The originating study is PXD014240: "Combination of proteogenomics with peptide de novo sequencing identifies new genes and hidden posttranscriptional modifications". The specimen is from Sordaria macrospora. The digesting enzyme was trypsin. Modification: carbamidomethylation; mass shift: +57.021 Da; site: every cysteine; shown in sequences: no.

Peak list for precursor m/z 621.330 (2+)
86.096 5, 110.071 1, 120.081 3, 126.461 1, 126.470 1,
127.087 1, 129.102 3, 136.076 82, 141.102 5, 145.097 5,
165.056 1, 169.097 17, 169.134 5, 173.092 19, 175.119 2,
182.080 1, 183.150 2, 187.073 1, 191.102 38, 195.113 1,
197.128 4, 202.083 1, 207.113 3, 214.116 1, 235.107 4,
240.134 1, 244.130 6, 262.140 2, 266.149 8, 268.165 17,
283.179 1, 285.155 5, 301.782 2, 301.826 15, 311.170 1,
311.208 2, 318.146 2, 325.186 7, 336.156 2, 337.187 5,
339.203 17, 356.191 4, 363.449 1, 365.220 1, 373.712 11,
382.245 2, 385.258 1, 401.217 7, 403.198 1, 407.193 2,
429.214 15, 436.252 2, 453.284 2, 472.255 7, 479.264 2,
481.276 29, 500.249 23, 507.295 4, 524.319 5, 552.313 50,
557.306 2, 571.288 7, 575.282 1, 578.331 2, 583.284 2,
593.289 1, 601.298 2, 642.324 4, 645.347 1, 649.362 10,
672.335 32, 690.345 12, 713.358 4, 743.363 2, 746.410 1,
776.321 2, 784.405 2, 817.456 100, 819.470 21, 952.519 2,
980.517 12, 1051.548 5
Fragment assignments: {"136.076": "imm(Y)", "141.102": "a2", "169.097": "b2", "169.134": "int PV-28", "173.092": "y2-18", "191.102": "y2", "195.113": "int PP", "197.128": "int PV", "207.113": "int AY-28", "214.116": "int AAA", "235.107": "int AY", "240.134": "int AAP", "244.130": "y3-18", "262.140": "y3", "266.149": "int APP", "268.165": "b3", "285.155": "int AAAA", "311.170": "int AAAP", "311.208": "a4", "318.146": "int YAT-18", "336.156": "int YAT", "337.187": "int AAPP", "339.203": "b4", "403.198": "int PAYA", "407.193": "y4-18", "429.214": "int PPAY", "453.284": "a6", "481.276": "b6", "500.249": "int PPAYA", "524.319": "a7", "552.313": "b7", "575.282": "y6-18", "593.289": "y6", "601.298": "int PPAYAT", "649.362": "b8", "672.335": "y7-18", "690.345": "y7", "743.363": "y8-18", "746.410": "b9", "817.456": "b10", "952.519": "a11", "980.517": "b11", "1051.548": "b12"}
Best candidate: APVAAAAPPAYATA
How sure: very strong, 98%
Modifications: none | Formula: C57H88N14O17 | Theoretical neutral mass: 1240.6452 Da | Matched intensity: 79% | Bonds covered: 10 of 13 | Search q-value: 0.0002 | Observed mass: 1240.645 Da | Order not shown by the fragments: A1-P2, T13-A14